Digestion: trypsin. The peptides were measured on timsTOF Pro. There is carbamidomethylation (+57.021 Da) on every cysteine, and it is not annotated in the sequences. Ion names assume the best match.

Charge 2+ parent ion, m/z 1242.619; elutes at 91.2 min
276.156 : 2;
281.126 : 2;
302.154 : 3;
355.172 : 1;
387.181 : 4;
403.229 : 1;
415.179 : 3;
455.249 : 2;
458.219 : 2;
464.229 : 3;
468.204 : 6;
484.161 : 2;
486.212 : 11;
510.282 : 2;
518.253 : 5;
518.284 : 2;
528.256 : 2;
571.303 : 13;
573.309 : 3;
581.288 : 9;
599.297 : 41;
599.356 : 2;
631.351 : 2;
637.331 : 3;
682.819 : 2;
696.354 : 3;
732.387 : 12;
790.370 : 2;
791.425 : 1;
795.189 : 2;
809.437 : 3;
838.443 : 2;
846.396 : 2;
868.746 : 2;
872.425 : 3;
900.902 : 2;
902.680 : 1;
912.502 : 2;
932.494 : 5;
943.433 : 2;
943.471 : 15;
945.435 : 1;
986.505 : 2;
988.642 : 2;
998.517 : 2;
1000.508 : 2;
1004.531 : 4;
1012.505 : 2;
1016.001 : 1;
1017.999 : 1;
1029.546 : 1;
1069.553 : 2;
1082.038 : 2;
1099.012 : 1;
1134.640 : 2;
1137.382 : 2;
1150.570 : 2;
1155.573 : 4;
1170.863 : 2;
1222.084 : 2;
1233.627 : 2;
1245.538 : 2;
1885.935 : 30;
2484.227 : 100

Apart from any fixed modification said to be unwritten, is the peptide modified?
Negative.

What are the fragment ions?
403.229: y3, 518.253: y4, 631.351: y5, 732.387: y6, 932.494: y8, 1885.935: y17, 943.471: y17^2, 1150.570: y21^2, 486.212: b5, 599.297: b6, 696.354: b7, 809.437: b8, 1155.573: b12, 986.505: y9-17, 468.204: b5-18, 581.288: b6-18, 791.425: b8-18, 458.219: a5, 571.303: a6, 1233.627: p-18^2, 2484.227: p, 415.179: int. LDEG

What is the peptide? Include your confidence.
- ALDEGIPITSASYYATVTLDEVR [99%]

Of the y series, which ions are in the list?
y3, y4, y5, y6, y8, y17 and y21.

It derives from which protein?
Queuosine 5'-phosphate N-glycosylase/hydrolase (QNG1, Q1JP73), residues 109 to 131.